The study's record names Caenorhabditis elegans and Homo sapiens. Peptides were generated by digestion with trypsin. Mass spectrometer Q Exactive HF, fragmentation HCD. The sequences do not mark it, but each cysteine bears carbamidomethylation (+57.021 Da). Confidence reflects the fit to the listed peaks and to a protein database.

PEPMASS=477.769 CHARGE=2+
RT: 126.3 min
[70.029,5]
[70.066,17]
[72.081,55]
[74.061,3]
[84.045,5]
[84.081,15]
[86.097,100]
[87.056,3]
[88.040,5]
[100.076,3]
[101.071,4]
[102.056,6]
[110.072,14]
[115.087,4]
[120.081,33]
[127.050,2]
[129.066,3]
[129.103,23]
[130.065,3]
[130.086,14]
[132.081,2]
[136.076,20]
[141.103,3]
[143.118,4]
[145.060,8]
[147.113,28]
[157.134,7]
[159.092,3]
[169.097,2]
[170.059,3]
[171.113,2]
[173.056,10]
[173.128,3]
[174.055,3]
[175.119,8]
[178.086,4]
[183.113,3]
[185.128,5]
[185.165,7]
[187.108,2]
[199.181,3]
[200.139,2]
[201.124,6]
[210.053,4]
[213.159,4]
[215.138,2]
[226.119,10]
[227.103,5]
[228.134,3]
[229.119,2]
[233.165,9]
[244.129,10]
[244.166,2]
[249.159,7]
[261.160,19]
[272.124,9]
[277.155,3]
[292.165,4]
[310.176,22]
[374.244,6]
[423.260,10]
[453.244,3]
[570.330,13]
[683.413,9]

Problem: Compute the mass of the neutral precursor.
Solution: Evaluating 2 × (m/z − 1.00728) gives 953.523 Da.

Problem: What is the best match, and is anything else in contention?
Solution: N(deam)GVIFLYK 0.98

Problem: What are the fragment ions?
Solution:
147.11,y1
310.18,y2
423.26,y3
570.33,y4
683.41,y5
173.06,b2
272.12,b3
129.10,y1-H2O
130.09,y1-NH3
292.17,y2-H2O
277.16,y4-NH3 2+
88.04,a1
145.06,a2
244.13,a3
185.17,internal-VI-CO
213.16,internal-VI
233.17,internal-IF-CO
261.16,internal-IF
374.24,internal-IFL
72.08,immonium V
84.08,immonium K-NH3
86.10,immonium L/I
120.08,immonium F
136.08,immonium Y